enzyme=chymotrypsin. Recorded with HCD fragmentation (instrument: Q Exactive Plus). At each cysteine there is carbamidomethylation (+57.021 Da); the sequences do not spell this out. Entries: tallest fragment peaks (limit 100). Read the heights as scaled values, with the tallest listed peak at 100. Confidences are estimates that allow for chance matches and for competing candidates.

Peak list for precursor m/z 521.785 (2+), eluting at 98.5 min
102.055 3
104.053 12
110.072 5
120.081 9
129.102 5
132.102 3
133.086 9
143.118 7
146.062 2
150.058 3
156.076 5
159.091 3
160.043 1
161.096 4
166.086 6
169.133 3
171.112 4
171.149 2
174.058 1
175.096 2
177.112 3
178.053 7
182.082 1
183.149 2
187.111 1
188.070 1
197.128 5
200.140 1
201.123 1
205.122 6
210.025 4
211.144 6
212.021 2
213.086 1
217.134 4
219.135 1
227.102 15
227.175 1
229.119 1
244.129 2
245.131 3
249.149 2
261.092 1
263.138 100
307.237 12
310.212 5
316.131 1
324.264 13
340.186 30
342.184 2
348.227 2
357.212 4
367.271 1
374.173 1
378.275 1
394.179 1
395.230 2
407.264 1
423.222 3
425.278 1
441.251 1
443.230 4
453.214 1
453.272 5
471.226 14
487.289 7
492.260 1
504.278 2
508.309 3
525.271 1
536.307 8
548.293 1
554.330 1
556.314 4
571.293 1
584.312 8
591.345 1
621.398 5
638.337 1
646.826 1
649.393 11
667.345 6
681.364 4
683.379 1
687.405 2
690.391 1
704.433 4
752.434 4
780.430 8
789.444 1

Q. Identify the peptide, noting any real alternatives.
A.
1) LPVPELMPF, 0.99

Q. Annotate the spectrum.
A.
166.086 → y1
263.138 → y2
394.179 → y3
211.144 → b2
310.212 → b3
407.264 → b4
536.307 → b5
649.393 → b6
780.430 → b7
183.149 → a2
508.309 → a5
621.398 → a6
752.434 → a7
340.186 → PEL internal
342.184 → LMP internal
374.173 → ELM internal
423.222 → PVPE internal
471.226 → PELM internal
667.345 → PVPELM internal
102.055 → immonium E
104.053 → immonium M
120.081 → immonium F